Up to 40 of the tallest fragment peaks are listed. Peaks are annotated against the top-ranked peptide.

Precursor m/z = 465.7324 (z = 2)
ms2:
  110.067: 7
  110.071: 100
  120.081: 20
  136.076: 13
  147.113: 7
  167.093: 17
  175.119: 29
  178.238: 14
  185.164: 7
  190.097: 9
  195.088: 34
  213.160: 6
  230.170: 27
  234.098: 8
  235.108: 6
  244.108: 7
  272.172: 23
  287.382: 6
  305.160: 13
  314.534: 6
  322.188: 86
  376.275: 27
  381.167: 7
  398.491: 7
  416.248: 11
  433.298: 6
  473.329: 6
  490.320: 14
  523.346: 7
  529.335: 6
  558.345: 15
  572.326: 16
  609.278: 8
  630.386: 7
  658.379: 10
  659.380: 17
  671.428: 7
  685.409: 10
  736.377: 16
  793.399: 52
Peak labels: 175.119 = y1 +R, 322.188 = y2 +F, 736.377 = y5 +WLD, 793.399 = y6 +G, 195.088 = b2 +HG, 381.167 = b3 +W, 609.278 = b5 +LD, 305.160 = y2-NH3, 167.093 = a2, 244.108 = int(GW), 110.071 = imm. H, 120.081 = imm. F
Sequences that fit: {"HGWLDFR": 0.95}
Mods: none
Formula: C44H59N13O10
Protein match: medium-chain acyl-CoA ligase (ACSM1, A0ABI7Z394)
Position in protein: 194-200
Neutral mass: 929.450 Da

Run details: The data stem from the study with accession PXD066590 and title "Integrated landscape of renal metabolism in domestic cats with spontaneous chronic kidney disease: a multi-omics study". The biological source of the sample is Felis catus. Recorded for this sample: material: kidney medulla. The peptides come from proteins digested with trypsin. Spectra from Orbitrap Fusion Lumos.